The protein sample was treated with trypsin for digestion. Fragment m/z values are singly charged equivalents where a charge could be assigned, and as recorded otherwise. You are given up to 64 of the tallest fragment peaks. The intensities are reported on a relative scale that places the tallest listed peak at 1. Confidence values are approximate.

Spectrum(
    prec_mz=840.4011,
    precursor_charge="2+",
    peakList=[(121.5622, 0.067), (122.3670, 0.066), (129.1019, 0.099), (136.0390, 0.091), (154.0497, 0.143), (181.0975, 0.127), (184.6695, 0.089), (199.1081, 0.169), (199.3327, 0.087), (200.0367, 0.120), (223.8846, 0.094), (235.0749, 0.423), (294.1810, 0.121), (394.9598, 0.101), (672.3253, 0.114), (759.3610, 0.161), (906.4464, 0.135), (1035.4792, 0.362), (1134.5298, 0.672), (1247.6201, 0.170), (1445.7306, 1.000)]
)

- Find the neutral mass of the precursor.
  1678.788 Da, obtained as 2 × (m/z − 1.00728).

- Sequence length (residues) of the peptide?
  It has 15 residues.

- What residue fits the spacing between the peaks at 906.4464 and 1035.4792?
  Difference 129.0328, in line with glutamate (E) (residue mass 129.0426).

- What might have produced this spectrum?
  SM(ox)PTIVEFSHETASK
Match confidence: almost certain
Not ruled out: nothing close

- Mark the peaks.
  y_13 at 1445.7306 | y_10 at 1134.5298 | b_2 at 235.0749 | y_9 at 1035.4792 | y_11 at 1247.6201 | internal PT at 199.1081 | y_7 at 759.3610 | y_8 at 906.4464 | internal PT-H2O at 181.0975 | y_6 at 672.3253 | y_1-H2O at 129.1019

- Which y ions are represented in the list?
  y6, y7, y8, y9, y10, y11 and y13.

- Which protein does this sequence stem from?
  Protein disulfide-isomerase (SFRICE_018487, A0A2H1VU96, Spodoptera frugiperda), residues 231 to 245 (not unique: other genes encoding it, 2).

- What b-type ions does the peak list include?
  b2.

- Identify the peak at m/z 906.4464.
  mz=906.4464; ion=y_8; description=the last 8 residues (FSHETASK), charge 1+